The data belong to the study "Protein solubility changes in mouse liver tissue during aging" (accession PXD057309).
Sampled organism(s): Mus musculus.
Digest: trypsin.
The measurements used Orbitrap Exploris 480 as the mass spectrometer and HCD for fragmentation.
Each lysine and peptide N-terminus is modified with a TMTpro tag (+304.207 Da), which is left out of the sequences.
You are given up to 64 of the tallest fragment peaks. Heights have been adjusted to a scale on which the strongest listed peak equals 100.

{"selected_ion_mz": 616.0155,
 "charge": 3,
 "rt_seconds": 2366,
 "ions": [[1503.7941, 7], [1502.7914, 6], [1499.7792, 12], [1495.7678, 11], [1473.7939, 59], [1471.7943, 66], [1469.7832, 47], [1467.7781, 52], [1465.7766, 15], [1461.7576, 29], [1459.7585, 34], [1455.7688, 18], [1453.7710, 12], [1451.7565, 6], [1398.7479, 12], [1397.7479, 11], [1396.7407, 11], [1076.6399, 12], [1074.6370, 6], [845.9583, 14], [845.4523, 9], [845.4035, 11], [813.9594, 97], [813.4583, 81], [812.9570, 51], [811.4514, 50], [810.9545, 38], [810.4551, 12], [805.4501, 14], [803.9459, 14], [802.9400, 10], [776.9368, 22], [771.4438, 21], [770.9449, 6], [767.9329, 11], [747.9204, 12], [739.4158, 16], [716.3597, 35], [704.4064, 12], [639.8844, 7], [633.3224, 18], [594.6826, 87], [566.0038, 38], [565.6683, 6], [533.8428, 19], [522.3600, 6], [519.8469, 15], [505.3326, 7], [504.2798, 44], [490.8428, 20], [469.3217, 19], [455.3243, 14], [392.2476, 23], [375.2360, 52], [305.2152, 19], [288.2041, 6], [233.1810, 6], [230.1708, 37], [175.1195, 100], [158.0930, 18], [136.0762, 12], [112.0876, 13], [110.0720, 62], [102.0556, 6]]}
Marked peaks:
* 175.1195 = y1 +R
* 288.2041 = y2 +I
* 375.2360 = y3 +S
* 504.2798 = y4 +E
* 633.3224 = y5 +E
* 392.2476 = b1 +S
* 505.3326 = b2 +L
* 469.3217 = b3 2+ +K
* 533.8428 = b4 2+ +E
* 1471.7943 = b7 +M(ox)EE
* 158.0930 = y1-NH3
* 716.3597 = y6-CH4SO
* 845.4035 = y7-CH4SO
* 594.6826 = prec-CH4SO 3+
* 102.0556 = immonium E
* 112.0876 = immonium R-NH3
* 305.2152 = intact tag
Proposed peptides: {"SLKEM(ox)EESIR": 0.99}
Calculated mass: 1845.0163 Da
Cleavages seen: 9 of 9
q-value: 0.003
Measured neutral mass: 1845.025 Da